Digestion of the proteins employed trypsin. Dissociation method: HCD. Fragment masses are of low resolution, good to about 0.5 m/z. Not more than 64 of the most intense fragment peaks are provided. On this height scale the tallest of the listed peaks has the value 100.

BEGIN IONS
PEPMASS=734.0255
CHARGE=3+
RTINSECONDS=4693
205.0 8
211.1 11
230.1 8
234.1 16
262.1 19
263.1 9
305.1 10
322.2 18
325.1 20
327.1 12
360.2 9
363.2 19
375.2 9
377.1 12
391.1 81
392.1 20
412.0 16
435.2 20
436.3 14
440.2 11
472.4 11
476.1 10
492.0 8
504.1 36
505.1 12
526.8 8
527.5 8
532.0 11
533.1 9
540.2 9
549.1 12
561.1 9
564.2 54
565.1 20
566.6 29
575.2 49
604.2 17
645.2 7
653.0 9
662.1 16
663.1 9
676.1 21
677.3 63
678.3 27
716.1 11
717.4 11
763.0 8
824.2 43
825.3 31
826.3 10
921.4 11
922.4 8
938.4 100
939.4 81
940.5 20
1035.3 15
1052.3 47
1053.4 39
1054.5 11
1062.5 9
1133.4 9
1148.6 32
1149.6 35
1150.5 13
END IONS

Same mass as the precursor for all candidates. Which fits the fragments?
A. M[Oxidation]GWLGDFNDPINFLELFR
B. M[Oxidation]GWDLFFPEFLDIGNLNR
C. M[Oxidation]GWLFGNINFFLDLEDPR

Final answer: A, M[Oxidation]GWLGDFNDPINFLELFR. The b and y ion matches total 17 for A, 3 for B and 3 for C.

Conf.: 99%
Matched peaks:
m/z 205.0: b2
m/z 322.2: y2
m/z 391.1: b3
m/z 392.1: b3 iso1
m/z 435.2: y3
m/z 476.1: a4
m/z 504.1: b4
m/z 505.1: b4 iso1
m/z 526.8: b9^2+
m/z 561.1: b5
m/z 564.2: y4
m/z 565.1: y4 iso1
m/z 575.2: b10^2+ or y9^2+
m/z 676.1: b6
m/z 677.3: y5
m/z 678.3: y5 iso1
m/z 763.0: y12^2+
m/z 824.2: y6
m/z 921.4: y7-NH3
m/z 938.4: y7
m/z 1052.3: b9
m/z 1053.4: b9 iso1
m/z 1148.6: y9